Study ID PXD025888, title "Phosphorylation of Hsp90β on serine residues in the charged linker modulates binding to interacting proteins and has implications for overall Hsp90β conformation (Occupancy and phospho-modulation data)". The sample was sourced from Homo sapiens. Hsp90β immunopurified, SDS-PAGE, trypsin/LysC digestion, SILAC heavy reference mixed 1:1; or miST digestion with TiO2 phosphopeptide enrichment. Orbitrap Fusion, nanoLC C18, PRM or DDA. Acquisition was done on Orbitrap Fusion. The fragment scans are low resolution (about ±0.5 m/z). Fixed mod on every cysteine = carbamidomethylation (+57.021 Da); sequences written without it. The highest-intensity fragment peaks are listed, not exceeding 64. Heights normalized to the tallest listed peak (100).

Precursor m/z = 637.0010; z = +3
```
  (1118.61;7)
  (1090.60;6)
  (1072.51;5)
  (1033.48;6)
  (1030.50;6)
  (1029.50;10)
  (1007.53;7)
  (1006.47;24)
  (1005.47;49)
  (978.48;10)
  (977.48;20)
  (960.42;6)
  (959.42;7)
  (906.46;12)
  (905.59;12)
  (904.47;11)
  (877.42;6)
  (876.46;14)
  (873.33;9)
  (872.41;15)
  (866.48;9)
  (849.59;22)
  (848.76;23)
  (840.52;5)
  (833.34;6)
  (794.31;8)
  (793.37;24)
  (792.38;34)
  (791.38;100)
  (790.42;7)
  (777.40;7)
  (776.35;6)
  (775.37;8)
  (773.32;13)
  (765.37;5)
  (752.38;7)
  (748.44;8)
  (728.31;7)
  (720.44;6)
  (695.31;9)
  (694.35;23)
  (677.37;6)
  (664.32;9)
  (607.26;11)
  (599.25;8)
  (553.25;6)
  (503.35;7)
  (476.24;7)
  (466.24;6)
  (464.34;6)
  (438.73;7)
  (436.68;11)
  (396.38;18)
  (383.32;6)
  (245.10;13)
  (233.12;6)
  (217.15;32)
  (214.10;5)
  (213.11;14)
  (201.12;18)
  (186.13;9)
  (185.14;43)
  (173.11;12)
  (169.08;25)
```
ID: VLSR(+10.01)PNAQELPSMYQR(+10.01)
Certainty: firm, 99%
Lower-ranked matches: none in contention
Chemical formula: C69[13C]12H133N17[15N]8O25S
Calculated mass: 1907.9791 Da
Precursor mass error: +1.1 ppm
Taxon: Homo sapiens
Observed mass: 1907.981 Da
Fragment ions: 185.14 y1; 476.24 y3; 607.26 y4; 694.35 y5; 791.38 y6; 396.38 y6 2+; 904.47 y7; 1033.48 y8; 848.76 y14 2+; 905.59 y15 2+; 213.11 b2; 466.24 b4; 677.37 b6; 748.44 b7; 876.46 b8; 438.73 b8 2+; 1005.47 b9; 503.35 b9 2+; 1118.61 b10; 773.32 y6-H2O; 720.44 a7; 695.31 y5 isotope; 792.38 y6 isotope; 877.42 b8 isotope; 1006.47 b9 isotope